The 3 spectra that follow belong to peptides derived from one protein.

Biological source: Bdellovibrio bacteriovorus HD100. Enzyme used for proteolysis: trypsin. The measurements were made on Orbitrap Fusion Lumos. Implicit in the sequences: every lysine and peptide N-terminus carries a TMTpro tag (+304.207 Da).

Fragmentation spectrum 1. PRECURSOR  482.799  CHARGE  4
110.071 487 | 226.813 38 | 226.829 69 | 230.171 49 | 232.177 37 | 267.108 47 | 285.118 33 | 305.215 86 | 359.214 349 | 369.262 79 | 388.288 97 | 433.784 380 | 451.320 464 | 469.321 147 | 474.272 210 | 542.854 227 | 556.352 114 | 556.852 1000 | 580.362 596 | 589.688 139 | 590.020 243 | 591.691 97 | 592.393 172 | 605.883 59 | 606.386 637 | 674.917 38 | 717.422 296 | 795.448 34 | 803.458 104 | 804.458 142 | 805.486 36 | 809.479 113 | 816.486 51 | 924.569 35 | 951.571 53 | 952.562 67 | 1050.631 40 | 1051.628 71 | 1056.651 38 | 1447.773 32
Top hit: KEVFVHEK
Chance of being right: 99%
Peak labels: 451.320 -> y_1; 580.362 -> y_2; 717.422 -> y_3; 359.214 -> y_3++; 816.486 -> y_4; 369.262 -> b_1++; 433.784 -> b_2++; 556.852 -> b_4++; 606.386 -> b_5++; 674.917 -> b_6++; 267.108 -> internal HE; 110.071 -> immonium H; 305.215 -> cleaved tag

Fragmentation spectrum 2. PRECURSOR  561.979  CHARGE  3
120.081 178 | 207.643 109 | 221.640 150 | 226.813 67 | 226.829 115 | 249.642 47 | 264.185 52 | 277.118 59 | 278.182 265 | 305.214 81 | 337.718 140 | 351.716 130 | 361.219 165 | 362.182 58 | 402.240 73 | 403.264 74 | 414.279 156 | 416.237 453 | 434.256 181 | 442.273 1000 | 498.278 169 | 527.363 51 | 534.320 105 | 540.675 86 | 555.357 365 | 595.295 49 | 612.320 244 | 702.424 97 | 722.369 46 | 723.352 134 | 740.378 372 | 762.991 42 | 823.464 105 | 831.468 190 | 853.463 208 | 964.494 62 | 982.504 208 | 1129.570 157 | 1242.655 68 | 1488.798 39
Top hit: HLFEIQNHSVR
Chance of being right: 99%
Peak labels: 361.219 -> y_3; 498.278 -> y_4; 249.642 -> y_4++; 612.320 -> y_5; 740.378 -> y_6; 853.463 -> y_7; 982.504 -> y_8; 1129.570 -> y_9; 1242.655 -> y_10; 442.273 -> b_1; 221.640 -> b_1++; 555.357 -> b_2; 278.182 -> b_2++; 702.424 -> b_3; 351.716 -> b_3++; 831.468 -> b_4; 416.237 -> b_4++; 595.295 -> y_5-NH3; 722.369 -> y_6-H2O; 723.352 -> y_6-NH3; 362.182 -> y_6-NH3++; 964.494 -> y_8-H2O; 414.279 -> a_1; 527.363 -> a_2; 277.118 -> internal FE; 120.081 -> immonium F; 305.214 -> cleaved tag

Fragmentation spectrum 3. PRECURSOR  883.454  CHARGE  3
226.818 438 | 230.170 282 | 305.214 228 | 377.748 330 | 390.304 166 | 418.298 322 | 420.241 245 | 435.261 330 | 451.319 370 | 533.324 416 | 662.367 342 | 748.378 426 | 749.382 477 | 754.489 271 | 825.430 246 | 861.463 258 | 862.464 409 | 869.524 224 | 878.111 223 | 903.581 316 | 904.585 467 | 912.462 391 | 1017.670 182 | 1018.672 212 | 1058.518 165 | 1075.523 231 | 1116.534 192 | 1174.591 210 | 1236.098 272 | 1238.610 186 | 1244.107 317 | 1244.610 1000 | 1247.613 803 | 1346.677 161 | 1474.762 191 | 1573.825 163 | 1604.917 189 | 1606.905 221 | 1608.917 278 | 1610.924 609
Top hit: IDEYSYVQNTFDDFKR
Chance of being right: 99%
Peak labels: 754.489 -> y_3; 377.748 -> y_3++; 435.261 -> y_4++; 1474.762 -> y_9; 1573.825 -> y_10; 1058.518 -> y_14++; 418.298 -> b_1; 533.324 -> b_2; 662.367 -> b_3; 825.430 -> b_4; 912.462 -> b_5; 1075.523 -> b_6; 1174.591 -> b_7; 390.304 -> a_1; 305.214 -> cleaved tag

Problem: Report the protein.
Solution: diguanylate cyclase (Bd1434, Q6MN29).

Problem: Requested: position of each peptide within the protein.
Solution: HLFEIQNHSVR (87-97), IDEYSYVQNTFDDFKR (134-149), KEVFVHEK (347-354).

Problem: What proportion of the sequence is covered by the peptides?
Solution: Together they cover 35 out of 408 residues (9%).